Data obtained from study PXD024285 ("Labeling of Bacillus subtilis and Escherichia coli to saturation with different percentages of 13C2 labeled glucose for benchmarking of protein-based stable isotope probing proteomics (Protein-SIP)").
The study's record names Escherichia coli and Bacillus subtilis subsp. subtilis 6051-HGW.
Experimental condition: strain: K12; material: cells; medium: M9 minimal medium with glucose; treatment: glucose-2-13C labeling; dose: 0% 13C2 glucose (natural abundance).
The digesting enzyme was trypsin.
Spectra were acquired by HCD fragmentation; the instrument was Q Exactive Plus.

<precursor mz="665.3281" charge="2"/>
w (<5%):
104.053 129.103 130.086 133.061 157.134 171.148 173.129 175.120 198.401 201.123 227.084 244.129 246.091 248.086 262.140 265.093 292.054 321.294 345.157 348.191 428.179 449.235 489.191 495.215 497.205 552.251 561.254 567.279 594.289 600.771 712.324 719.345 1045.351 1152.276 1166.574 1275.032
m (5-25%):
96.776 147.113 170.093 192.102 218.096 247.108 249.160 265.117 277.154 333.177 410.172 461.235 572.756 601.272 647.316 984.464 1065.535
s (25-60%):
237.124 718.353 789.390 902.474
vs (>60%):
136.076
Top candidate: YTYLAAWGAADK (99%)
Modifications: none
Molecular formula: C63H88N14O18
Calculated monoisotopic mass: 1328.6401 Da
Matched intensity: 71%
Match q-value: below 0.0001
From protein: Thiosulfate-binding protein (cysP, P16700)
Protein positions: 160-171
Organism: Escherichia coli
Precursor neutral mass: 1328.642 Da
Marked peaks: y_1-18 = 129.103 | y_1-17 = 130.086 | imm. Y = 136.076 | y_1 = 147.113 | a_2 = 237.124 | y_2-18 = 244.129 | b_2-18 = 247.108 | internal YL-28 = 249.160 | y_2 = 262.140 | b_2 = 265.117 | internal YL = 277.154 | y_3 = 333.177 | internal YLA = 348.191 | b_3-18 = 410.172 | b_3 = 428.179 | y_5 = 461.235 | b_5-18 = 594.289 | y_6 = 647.316 | y_7 = 718.353 | y_8 = 789.390 | y_9 = 902.474 | y_10 = 1065.535 | y_11 = 1166.574